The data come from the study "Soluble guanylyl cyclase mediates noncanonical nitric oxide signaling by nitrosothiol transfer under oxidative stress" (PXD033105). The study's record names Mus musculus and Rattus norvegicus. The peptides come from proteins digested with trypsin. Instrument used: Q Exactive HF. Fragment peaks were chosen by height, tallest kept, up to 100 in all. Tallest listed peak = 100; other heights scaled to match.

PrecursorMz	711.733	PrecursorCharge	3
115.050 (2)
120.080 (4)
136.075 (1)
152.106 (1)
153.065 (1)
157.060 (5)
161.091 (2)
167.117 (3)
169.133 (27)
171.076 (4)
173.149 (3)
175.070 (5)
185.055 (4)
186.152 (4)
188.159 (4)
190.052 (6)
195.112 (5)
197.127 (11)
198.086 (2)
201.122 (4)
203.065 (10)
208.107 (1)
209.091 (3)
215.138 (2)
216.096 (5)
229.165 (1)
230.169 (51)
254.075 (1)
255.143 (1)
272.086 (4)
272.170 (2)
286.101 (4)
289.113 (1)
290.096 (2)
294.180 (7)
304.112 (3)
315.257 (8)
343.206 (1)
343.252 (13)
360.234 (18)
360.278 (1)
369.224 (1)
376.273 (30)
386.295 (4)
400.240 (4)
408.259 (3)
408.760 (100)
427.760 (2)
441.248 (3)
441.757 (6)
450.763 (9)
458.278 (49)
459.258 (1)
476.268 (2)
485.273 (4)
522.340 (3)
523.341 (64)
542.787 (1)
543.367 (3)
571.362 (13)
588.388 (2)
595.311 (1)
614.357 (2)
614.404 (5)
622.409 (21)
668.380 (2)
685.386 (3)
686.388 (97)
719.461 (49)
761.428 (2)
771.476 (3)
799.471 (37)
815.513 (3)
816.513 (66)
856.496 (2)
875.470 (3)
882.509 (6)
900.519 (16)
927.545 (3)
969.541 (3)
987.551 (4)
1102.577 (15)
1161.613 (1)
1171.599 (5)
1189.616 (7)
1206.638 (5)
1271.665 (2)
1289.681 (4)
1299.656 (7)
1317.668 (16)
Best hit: (tmt)-LDLDLTSDSQPPVFK(tmt)
Reliability: 99%
Intensity explained: 86% | Bond coverage: 14 of 14 | Observed mass: 2132.177 Da | Stretches of unproven order: none
Fragment ions:
408.760 → y5^2
686.388 → b4
816.513 → y5
523.341 → y2
230.169 → tag ion
458.278 → b2
719.461 → y4
799.471 → b5
376.273 → y1
169.133 → internal-PV-28
622.409 → y3
360.234 → y4^2
900.519 → b6
1317.668 → b10
1102.577 → b8
571.362 → b3
343.252 → b1
197.127 → internal-PV
203.065 → internal-SD
315.257 → a1
1189.616 → b9
1299.656 → b10-18
294.180 → internal-PPV
882.509 → b6-18
1171.599 → b9-18
195.112 → internal-PP
216.096 → internal-SQ
175.070 → internal-SD-28
286.101 → internal-TSD-18
120.080 → imm. F
272.086 → internal-SDS-18
987.551 → b7
185.055 → internal-SD-18
927.545 → y6-17
771.476 → a5
167.117 → internal-PP-28
441.248 → internal-PPVF
543.367 → a3
969.541 → b7-18
304.112 → internal-TSD
290.096 → internal-SDS
215.138 → internal-LT
668.380 → b4-18
198.086 → internal-SQ-18
1161.613 → a9